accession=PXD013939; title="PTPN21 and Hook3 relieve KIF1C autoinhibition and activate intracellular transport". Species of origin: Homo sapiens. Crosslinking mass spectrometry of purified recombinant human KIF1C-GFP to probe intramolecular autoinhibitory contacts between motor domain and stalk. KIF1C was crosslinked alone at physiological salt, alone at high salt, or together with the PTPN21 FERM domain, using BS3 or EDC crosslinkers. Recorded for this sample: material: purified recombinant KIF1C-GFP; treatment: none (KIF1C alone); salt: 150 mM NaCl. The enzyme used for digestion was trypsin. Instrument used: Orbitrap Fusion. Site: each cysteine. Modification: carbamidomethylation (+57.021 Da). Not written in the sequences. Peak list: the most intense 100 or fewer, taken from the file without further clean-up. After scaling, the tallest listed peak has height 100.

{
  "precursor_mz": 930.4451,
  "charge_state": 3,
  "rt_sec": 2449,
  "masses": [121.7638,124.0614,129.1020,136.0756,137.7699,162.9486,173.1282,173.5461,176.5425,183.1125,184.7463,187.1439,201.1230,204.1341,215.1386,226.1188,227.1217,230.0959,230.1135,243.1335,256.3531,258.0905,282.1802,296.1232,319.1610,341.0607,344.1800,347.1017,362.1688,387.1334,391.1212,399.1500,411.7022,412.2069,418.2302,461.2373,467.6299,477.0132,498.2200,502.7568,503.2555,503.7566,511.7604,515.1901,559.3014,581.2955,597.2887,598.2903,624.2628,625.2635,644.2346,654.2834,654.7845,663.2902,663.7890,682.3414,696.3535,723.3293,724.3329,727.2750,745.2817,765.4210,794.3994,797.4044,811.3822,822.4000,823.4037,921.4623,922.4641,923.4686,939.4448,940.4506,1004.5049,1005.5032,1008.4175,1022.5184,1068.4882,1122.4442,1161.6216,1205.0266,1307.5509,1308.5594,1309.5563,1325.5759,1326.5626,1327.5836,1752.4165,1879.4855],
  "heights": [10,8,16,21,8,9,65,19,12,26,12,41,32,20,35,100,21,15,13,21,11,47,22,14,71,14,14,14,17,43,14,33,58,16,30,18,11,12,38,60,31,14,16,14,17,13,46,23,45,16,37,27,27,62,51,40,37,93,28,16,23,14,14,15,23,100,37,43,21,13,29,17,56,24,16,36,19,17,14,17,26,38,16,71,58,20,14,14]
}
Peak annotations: 204.1341 y2 +GK, 319.1610 y3 +N(+0.98), 418.2302 y4 +V, 581.2955 y5 +Y, 682.3414 y6 +T, 811.3822 y7 +E, 939.4448 y9 +GA, 1068.4882 y10 +E, 1325.5759 y12 +PC, 663.2902 y12++, 201.1230 b2 +SI, 1022.5184 b10, 129.1020 y1-H2O, 1307.5509 y12-H2O, 1308.5594 y12-NH3, 654.2834 y12-H2O++, 654.7845 y12-NH3++, 183.1125 b2-H2O, 1004.5049 b10-H2O, 173.1282 a2, 344.1800 internal TLE, 347.1017 internal CEG, 387.1334 internal EPC, 399.1500 internal PDGE, 498.2200 internal PDGEV, 515.1901 internal PCEGA, 597.2887 internal PDGEVV, 624.2628 internal PQPDGE, 644.2346 internal PCEGAE, 136.0756 imm. Y, 598.2903 internal PDGEVV iso1, 625.2635 internal PQPDGE iso1, 663.7890 y12++ iso1, 940.4506 y9 iso1, 1005.5032 b10-H2O iso1, 1309.5563 y12-NH3 iso1
Shortlist:
* SIPQPDGEVVVTLEPCEGAETYVN(+0.98)GK - fairly confident
PTMs: deamidation on N24
Formula: C120H189N29O45S
Calculated monoisotopic mass: 2788.3113 Da
Mass error: +0.8 ppm
Intensity explained: 47%
Bonds covered: 11 of 25
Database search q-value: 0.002
From protein: Kinesin-like protein KIF1C (KIF1C, O43896)
Position in protein: 548-573
Taxon: Homo sapiens
Neutral mass: 2788.313 Da
Order not shown by the fragments: S1-I2, P3-V10, V11-E14, P15-C16, G18-A19, G25-K26